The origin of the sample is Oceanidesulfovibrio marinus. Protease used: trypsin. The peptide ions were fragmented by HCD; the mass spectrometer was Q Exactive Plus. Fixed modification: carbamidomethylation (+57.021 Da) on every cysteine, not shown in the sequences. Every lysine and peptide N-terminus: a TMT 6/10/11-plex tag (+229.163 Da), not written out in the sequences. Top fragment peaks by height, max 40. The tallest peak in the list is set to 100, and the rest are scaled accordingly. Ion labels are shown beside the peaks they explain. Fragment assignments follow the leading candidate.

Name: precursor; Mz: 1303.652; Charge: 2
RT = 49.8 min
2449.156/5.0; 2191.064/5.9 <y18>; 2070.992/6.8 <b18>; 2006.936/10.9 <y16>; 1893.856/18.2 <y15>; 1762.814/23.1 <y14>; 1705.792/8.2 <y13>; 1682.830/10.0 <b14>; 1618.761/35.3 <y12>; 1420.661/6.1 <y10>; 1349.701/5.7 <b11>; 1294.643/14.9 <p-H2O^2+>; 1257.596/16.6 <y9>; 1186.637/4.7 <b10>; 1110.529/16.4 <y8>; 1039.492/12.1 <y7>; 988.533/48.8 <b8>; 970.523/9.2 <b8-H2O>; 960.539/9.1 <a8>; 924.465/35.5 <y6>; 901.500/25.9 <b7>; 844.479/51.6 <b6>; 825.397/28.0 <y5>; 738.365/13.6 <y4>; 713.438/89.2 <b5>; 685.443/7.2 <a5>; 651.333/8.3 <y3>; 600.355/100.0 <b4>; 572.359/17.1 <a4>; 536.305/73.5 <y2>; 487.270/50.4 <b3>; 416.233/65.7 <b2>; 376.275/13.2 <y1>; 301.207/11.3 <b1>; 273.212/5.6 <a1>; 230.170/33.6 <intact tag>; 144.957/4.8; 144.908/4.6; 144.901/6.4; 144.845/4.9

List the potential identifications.
ADAIIMGSPTYFADVSSDCK 0.99

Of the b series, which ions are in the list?
b1, b2, b3, b4, b5, b6, b7, b8, b10, b11, b14 and b18.

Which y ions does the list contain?
y1, y2, y3, y4, y5, y6, y7, y8, y9, y10, y12, y13, y14, y15, y16 and y18.

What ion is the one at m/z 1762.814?
You are looking at y14 at m/z 1762.814, which corresponds to the last 14 residues (GSPTYFADVSSDCK), charge 1+.

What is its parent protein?
Flavodoxin family protein (DQK91_06290, A0A6P1ZI48), residues 78 to 97.